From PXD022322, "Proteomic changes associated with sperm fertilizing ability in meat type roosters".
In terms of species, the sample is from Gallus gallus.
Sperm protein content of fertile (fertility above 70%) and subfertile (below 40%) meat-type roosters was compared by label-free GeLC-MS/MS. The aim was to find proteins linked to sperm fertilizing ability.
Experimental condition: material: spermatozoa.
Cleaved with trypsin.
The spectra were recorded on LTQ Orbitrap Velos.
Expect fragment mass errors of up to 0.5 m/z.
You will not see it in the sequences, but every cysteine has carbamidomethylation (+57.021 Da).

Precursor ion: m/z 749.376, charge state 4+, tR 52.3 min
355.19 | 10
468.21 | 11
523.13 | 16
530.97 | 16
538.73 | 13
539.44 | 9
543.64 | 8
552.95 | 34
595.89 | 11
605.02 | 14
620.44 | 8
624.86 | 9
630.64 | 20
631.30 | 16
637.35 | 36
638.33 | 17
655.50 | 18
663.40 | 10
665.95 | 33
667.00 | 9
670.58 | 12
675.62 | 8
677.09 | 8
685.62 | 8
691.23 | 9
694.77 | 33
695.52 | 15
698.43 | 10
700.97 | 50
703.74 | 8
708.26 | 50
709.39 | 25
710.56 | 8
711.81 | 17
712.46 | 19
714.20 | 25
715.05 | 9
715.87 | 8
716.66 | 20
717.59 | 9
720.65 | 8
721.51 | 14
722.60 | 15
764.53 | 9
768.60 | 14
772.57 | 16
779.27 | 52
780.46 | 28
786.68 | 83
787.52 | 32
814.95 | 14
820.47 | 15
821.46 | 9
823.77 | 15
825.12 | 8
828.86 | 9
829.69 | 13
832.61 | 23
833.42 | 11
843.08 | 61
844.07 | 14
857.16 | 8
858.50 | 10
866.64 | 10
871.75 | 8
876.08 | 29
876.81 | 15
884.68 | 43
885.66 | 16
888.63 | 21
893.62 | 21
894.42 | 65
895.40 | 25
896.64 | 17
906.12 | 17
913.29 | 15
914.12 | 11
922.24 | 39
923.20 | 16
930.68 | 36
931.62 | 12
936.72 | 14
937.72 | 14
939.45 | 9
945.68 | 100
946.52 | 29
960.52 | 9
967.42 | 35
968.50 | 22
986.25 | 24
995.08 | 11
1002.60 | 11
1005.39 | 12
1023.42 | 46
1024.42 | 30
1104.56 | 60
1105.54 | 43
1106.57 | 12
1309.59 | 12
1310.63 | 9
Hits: {"TGTYRQLFHPEQLITGKEDAANNYAR as its M+1 isotope": "very likely"}
Elemental formula: C131H201N39O42
Monoisotopic mass: 2992.4791 Da
Matched intensity: 55%
Cleavages seen: 15 of 25
Neutral mass: 2993.475 Da (M+1 peak)
Residues the ladder does not order: T1-L7, P10-E11, N23-R26
Ions assigned:
945.68  y17^2
786.68  b13^2 or b21^3
894.42  y8
843.08  b14^2
1104.56  b9
779.27  y7
700.97  b18^3
708.26  y6
1023.42  y9
1105.54  b9 isotope
884.68  b15-H2O^2
922.24  b16^2
637.35  y5
967.42  b8
552.95  b9^2
665.95  b11^2
1024.42  y9 isotope
780.46  y7 isotope
709.39  y6 isotope
895.40  y8 isotope
986.25  b17^2
832.61  y15^2
968.50  b8 isotope
893.62  b15^2
711.81  y13^2
638.33  y5 isotope
523.13  y4
820.47  b7
768.60  y14^2
1309.59  y12
821.46  b7 isotope
1310.63  y12 isotope